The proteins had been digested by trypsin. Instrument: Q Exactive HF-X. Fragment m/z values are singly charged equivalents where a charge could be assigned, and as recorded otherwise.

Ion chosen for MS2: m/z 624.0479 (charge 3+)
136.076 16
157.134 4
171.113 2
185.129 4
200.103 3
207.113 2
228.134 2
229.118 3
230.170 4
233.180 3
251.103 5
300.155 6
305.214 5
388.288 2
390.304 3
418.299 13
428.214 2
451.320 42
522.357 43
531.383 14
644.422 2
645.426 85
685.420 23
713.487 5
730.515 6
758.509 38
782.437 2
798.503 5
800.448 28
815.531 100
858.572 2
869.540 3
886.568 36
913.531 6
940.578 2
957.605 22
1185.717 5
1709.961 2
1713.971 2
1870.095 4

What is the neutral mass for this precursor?
It comes to 1869.122 Da, via (m/z − 1.00728) × 3.

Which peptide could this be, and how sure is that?
(+304.21)-LLNIGAALDYAK(+304.21)
Confidence in the match: 99%
Runners-up: none in contention

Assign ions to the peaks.
451.320	y(1)
522.357	y(2)
685.420	y(3)
800.448	y(4)
913.531	y(5)
418.299	b(1)
531.383	b(2)
645.426	b(3)
758.509	b(4)
815.531	b(5)
886.568	b(6)
957.605	b(7)
1185.717	b(9)
782.437	y(4)-H2O
798.503	b(5)-NH3
869.540	b(6)-NH3
940.578	b(7)-NH3
390.304	a(1)
730.515	a(4)
858.572	a(6)
157.134	internal-AL-CO
171.113	internal-IG
185.129	internal-AL
200.103	internal-GAA
228.134	internal-LN
229.118	internal-LD
300.155	internal-ALD
136.076	imm Y
305.214	intact tag

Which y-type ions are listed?
y1, y2, y3, y4 and y5.

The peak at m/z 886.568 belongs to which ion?
The peak at m/z 886.568 is assigned to b(6), which represents the first 6 residues (LLNIGA), charge 1+.

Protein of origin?
Collagen alpha-3(VI) chain isoform X1 (COL6A3, A0A9F5IM57), residues 913 to 924.

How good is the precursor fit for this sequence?
We calculate m/z 624.0480, so the error is -0.1 ppm.